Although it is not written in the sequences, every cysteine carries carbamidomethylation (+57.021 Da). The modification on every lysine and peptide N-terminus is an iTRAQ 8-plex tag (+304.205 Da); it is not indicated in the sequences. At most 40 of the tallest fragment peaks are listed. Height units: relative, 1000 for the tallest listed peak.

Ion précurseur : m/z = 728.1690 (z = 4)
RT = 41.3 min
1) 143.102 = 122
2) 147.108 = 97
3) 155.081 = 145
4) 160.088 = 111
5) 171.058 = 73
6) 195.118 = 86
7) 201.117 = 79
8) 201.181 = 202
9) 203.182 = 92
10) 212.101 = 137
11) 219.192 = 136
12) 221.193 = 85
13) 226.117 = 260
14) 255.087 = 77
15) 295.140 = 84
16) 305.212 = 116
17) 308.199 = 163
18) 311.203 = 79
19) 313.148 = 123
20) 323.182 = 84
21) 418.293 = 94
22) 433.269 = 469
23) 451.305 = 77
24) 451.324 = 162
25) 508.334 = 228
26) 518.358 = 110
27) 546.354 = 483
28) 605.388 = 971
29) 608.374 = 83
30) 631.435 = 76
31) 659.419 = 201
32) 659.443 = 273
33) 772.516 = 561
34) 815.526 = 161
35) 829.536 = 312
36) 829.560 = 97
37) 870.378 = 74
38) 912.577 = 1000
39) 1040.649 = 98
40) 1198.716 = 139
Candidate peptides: {"QILLGPNTGLSGGM[+15.9949]PGALPPLPGK": 0.95}
Elemental formula: C117[13C]14H221N33[15N]2O36S
Calculated mass: 2908.6670 Da
Precursor error: -6.9 ppm
Intensity explained: 74%
Bonds covered: 12 of 23
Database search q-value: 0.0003
Assignments:
  155.08 int(GP)
  212.10 int(PN)
  226.12 int(PGA)
  295.14 int(PNT-H2O)
  305.21 intact tag
  313.15 int(PNT)
  433.27 b1
  451.32 y1
  508.33 y2
  518.36 a2
  546.35 b2
  605.39 y3
  631.44 a3
  659.44 b3
  772.52 b4
  815.53 y5
  829.54 b5
  912.58 y6
  1040.65 b7
  1198.72 b9

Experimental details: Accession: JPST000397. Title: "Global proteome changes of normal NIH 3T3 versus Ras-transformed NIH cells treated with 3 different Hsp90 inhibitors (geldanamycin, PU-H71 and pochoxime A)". The biological material was derived from Mus musculus. Sample conditions: material: cultured fibroblast cells; time: 24 h treatment; medium: DMEM with 10% fetal bovine serum; mixed in run: normal NIH-3T3 and Ras-transformed NIH-3T3 cells treated with vehicle (DMSO), geldanamycin, PU-H71 or pochoxime A. The digestion used trypsin. The instrument used was TripleTOF 5600.